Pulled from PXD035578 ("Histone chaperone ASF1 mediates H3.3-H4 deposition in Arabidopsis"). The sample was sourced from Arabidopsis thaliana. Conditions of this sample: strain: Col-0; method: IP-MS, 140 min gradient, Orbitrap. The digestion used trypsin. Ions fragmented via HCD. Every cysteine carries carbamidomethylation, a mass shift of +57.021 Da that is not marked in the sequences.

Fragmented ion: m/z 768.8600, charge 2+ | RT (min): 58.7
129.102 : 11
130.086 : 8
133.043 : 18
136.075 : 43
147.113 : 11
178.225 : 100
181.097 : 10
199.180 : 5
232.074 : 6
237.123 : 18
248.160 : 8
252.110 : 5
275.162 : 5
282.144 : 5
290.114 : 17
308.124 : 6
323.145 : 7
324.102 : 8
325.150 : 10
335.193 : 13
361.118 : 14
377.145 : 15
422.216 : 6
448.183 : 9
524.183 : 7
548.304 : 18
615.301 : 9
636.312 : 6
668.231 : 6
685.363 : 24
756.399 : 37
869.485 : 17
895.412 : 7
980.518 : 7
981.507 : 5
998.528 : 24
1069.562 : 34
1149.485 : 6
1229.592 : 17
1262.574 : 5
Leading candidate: [Carbamyl]-TYCAEIAHNVSTK - 0.85
Formula: C64H101N19O23S
Precursor mass error: +1.0 ppm
Explained intensity: 65%
Bonds covered: 10 of 12
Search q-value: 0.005
From protein: Large ribosomal subunit protein eL32z (RPL32A, P49211)
Position in protein: 92-104
Species: Arabidopsis thaliana
Assigned peaks: 129.102: y1-H2O, 130.086: y1-NH3, 133.043: C(cam) immonium, 136.075: Y immonium, 147.113: y1, 232.074: int CA, 248.160: y2, 252.110: int HN, 290.114: b2-H2O, 308.124: b2, 323.145: int AHN, 324.102: int YC, 335.193: y3, 361.118: int CAE, 422.216: int AHNV, 524.183: int YCAE, 548.304: y5, 615.301: y11^2, 668.231: b5, 685.363: y6, 756.399: y7, 869.485: y8, 980.518: y9-H2O, 981.507: y9-NH3, 998.528: y9, 1069.562: y10, 1229.592: y11